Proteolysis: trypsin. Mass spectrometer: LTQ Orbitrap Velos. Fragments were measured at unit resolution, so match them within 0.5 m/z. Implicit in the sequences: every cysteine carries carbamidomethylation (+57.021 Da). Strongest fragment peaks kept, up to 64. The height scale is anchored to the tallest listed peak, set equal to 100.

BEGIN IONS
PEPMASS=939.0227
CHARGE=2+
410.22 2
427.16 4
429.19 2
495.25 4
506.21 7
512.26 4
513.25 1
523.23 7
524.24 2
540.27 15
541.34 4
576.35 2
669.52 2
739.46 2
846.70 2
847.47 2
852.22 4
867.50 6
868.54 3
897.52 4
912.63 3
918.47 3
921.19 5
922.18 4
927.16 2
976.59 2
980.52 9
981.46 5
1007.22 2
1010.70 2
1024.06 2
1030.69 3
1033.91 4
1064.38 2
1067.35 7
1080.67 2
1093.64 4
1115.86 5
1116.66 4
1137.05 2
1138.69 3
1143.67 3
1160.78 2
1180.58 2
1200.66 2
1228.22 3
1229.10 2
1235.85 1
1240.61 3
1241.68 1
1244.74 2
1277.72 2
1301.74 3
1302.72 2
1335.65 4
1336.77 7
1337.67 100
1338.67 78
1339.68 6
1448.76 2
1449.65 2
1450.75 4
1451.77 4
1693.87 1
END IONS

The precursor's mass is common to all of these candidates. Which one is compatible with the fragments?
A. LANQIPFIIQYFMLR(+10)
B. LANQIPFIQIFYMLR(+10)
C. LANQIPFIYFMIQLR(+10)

The answer is A, LANQIPFIIQYFMLR(+10).

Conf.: 99%
Identified fragments: b4-NH3 410.22; b4 427.16; y3 429.19; a5 512.26; b5-NH3 523.23; b5-NH3 iso1 524.24; b5 540.27; b5 iso1 541.34; y4 576.35; y5 739.46; y6 867.50; y6 iso1 868.54; b8 897.52; y7 980.52; y7 iso1 981.46; b9 1010.70; y8 1093.64; b10 1138.69; y9 1240.61; y9 iso1 1241.68; b11 1301.74; b11 iso1 1302.72; y10 1337.67; y10 iso1 1338.67; b12 1448.76; b12 iso1 1449.65; y11 1450.75; y11 iso1 1451.77